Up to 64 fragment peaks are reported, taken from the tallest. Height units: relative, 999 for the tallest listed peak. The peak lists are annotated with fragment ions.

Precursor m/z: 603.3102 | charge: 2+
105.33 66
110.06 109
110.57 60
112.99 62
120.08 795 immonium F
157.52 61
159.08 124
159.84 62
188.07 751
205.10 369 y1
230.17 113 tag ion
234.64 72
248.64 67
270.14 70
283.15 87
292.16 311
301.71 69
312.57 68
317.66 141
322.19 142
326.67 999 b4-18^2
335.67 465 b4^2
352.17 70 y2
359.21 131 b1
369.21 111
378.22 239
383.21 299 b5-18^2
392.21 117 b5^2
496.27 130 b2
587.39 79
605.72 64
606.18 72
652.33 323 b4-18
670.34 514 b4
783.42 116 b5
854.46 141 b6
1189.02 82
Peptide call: [TMT6plex]-EHSSLAFW
How sure: very strong
PTMs: a TMT 6/10/11-plex tag on the N-terminus | Chemical formula: C54[13C]4H81N12[15N]O15 | Monoisotopic mass: 1204.6080 Da | Error: -1.8 ppm | Explained intensity: 61% | Backbone bonds with an ion: 6 of 7 | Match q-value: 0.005 | Measured neutral mass: 1204.606 Da | Termini: one end was not made by the enzyme | Order taken from the database: none

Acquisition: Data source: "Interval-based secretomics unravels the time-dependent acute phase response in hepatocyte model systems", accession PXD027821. The analysed material came from Homo sapiens. Recorded for this sample: material: secretome (cell culture supernatant). The protease here was trypsin. What were the spectra measured on? Q Exactive.